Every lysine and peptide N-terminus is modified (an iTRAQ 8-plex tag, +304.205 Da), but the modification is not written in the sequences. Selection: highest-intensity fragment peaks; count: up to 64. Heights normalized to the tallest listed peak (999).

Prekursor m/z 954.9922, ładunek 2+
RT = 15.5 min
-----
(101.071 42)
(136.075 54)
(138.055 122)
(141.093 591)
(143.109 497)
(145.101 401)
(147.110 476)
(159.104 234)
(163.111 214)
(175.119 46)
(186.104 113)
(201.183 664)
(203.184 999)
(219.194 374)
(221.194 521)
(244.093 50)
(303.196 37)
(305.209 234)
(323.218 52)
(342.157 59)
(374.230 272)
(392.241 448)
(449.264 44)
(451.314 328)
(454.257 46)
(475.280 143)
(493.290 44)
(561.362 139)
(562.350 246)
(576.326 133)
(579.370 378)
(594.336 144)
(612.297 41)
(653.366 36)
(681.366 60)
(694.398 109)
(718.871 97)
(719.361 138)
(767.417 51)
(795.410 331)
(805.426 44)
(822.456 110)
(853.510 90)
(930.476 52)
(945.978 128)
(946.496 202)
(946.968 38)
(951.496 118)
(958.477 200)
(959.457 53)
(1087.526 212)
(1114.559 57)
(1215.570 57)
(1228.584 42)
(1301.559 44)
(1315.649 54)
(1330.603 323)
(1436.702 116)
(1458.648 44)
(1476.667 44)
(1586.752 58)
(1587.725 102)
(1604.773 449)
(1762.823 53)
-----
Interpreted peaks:
451.314  y1
579.370  y2
694.398  y3
822.456  y4
951.496  y5
1114.559  y6
392.241  b1
493.290  b2
594.336  b3
681.366  b4
795.410  b5
958.477  b6
1215.570  b8
1330.603  b9
1458.648  b10
561.362  y2-H2O
562.350  y2-NH3
805.426  y4-NH3
475.280  b2-H2O
576.326  b3-H2O
767.417  a5
930.476  a6
945.978  p-H2O++
101.071  imm Q
136.075  imm Y
305.209  cleaved tag
Peptide call: STTSNYEQDQK [almost certain]
Formula: C66[13C]14H129N21[15N]2O30 | Calculated mass: 1907.9686 Da | Intensity explained: 34% | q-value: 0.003 | Termini: one end was not made by the enzyme

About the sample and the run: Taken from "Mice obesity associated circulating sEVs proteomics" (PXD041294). Recorded for this sample: organism: Mus musculus; strain: C57BL/6; material: circulating small extracellular vesicles from blood; extract: ultracentrifugation-purified small extracellular vesicles, tryptic peptides; diet: control diet and high fat diet samples mixed (iTRAQ). The protease here was trypsin. Instrument used: Q Exactive.